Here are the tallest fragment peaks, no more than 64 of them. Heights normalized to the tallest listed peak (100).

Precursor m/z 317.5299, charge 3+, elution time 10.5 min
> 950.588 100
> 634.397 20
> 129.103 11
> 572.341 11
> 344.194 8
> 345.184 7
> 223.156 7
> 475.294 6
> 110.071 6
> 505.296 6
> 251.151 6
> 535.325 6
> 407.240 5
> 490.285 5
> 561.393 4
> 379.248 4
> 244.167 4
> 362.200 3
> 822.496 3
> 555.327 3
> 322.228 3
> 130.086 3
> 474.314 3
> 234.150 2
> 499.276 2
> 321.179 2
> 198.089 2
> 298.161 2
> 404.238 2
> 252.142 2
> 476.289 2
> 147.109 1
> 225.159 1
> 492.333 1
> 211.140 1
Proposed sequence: HLKPLQSK
Match confidence: 99%
PTMs: none
Molecular formula: C43H75N13O11
Error: -3.2 ppm
Intensity explained: 70%
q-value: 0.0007
Measured neutral mass: 949.568 Da
Order not shown by the fragments: H1-L2
Peaks accounted for: {"y1 +K": 147.109, "y2 +S": 234.150, "y3 +Q": 362.200, "y4 +L": 475.294, "y5 +P": 572.341, "b2 +HL": 251.151, "b3 +K": 379.248, "b4 +P": 476.289, "y1-H2O": 129.103, "y1-NH3": 130.086, "y3-H2O": 344.194, "y3-NH3": 345.184, "y5-NH3": 555.327, "a2": 223.156, "precursor": 950.588, "Imm-H": 110.071}

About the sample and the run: Protein digestion was performed with trypsin.